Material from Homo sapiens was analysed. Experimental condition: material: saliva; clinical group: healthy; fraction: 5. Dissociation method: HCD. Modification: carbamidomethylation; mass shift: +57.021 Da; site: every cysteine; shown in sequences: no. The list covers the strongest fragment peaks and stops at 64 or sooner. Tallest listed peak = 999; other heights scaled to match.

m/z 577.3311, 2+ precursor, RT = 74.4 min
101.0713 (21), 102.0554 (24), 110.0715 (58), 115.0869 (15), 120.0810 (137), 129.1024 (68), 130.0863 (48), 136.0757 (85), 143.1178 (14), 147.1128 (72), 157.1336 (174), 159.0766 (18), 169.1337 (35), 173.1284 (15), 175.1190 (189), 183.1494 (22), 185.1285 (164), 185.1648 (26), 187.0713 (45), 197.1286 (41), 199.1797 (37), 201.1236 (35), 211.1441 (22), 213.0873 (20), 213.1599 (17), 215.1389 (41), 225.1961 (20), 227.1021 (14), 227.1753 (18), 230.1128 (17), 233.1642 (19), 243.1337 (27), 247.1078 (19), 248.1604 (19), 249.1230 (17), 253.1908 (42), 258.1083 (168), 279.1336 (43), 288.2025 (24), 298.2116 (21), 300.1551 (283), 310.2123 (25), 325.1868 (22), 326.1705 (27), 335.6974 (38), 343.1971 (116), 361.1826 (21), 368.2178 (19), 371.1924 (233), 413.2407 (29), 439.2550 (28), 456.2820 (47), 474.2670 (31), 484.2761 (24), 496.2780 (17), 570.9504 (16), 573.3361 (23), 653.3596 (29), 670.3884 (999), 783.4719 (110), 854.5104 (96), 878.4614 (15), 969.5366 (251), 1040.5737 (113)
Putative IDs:
  IADALPVLADR, probability 0.99
Mods: none
Formula: C51H88N14O16
Bonds covered: 9 of 10
Source protein: Plakophilin-1 (PKP1, Q13835)
Position in protein: 368-378
Measured neutral mass: 1152.648 Da
Ion assignments: 157.13 [a2]; 159.08 [int(AD-CO)]; 169.13 [int(PV-CO)]; 175.12 [y1]; 183.15 [int(LP-CO)]; 185.13 [b2]; 185.16 [int(VL-CO)]; 187.07 [int(AD)]; 197.13 [int(PV)]; 211.14 [int(LP)]; 213.16 [int(VL)]; 258.11 [int(ADA)]; 300.16 [b3]; 310.21 [int(LPV)]; 335.70 [y6++]; 343.20 [a4]; 361.18 [y3]; 371.19 [b4]; 456.28 [a5]; 474.27 [y4]; 484.28 [b5]; 496.28 [int(PVLAD)]; 573.34 [y5]; 653.36 [y6-NH3]; 670.39 [y6]; 783.47 [y7]; 854.51 [y8]; 969.54 [y9]; 1040.57 [y10]